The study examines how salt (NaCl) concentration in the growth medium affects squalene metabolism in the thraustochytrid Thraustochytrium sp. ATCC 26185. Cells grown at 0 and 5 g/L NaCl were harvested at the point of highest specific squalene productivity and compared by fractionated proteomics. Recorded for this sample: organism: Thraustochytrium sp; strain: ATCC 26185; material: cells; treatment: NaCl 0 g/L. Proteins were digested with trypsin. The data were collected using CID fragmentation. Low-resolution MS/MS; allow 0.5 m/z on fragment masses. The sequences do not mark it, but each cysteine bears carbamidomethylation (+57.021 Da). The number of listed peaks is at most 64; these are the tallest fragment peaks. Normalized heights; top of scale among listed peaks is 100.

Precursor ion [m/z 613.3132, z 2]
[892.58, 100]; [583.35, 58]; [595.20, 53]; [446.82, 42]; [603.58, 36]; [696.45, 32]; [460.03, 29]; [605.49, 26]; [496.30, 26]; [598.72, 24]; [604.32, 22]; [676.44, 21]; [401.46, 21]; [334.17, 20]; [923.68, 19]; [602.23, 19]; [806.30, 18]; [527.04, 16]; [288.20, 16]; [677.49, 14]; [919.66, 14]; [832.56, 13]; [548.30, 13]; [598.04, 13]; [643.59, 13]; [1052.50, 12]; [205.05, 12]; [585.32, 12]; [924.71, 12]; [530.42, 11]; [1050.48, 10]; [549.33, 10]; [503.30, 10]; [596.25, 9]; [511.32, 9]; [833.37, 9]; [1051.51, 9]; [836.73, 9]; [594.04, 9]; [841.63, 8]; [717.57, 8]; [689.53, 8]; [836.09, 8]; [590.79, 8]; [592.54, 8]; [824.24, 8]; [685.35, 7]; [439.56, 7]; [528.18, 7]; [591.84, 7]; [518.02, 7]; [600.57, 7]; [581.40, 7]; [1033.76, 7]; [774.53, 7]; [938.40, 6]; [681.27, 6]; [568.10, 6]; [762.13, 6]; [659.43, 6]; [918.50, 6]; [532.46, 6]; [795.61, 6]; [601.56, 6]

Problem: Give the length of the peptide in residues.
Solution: The peptide is 11 residues long.

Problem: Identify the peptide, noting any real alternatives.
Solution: FGEPVISGYTR
Confidence: secure

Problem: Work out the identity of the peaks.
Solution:
ion	m/z
y4+	496.30
y5+	583.35
y6+	696.45
y7+	795.61
y8+	892.58
y8++	446.82
y9++	511.32
b2+	205.05
b3+	334.17
b5+	530.42
precursor-H2O++	604.32